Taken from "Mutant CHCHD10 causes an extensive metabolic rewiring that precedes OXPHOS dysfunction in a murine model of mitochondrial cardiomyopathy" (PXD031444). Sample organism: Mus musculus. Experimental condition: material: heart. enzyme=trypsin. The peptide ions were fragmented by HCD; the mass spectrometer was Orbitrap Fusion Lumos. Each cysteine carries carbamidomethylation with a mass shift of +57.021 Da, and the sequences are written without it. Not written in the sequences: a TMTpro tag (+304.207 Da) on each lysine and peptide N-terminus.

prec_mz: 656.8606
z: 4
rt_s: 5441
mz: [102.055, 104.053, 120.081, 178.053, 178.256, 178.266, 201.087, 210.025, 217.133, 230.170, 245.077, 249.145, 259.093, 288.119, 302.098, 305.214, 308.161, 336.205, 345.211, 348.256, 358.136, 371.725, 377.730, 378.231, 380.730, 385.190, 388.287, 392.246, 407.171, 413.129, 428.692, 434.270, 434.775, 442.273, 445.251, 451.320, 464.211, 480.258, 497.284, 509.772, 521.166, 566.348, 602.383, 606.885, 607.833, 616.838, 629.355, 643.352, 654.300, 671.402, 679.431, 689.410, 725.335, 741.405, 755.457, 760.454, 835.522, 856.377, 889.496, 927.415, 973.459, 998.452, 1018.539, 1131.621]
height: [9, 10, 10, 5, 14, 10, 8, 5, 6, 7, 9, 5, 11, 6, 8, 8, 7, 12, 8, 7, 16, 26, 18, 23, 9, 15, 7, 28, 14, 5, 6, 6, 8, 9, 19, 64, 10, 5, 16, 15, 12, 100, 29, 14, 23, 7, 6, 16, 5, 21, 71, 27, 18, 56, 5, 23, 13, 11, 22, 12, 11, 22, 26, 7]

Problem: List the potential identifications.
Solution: SPLSAEELTAIEDEGVLDK
Confidence: 99%

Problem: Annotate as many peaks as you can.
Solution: y1 = 451.320 | y2 = 566.348 | y3 = 679.431 | y5 = 835.522 | b1 = 392.246 | b3 = 602.383 | b4 = 689.410 | b5 = 760.454 | b6 = 889.496 | b7 = 1018.539 | b8 = 1131.621 | b4-H2O = 671.402 | internal-AE = 201.087 | internal-ED = 245.077 | internal-EE = 259.093 | internal-SAE = 288.119 | internal-DEG = 302.098 | E immonium = 102.055 | cleaved tag = 305.214

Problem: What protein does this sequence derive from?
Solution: Smoothelin (Smtn, Q921U8), residues 574 to 592.

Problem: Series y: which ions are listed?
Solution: y1, y2, y3 and y5.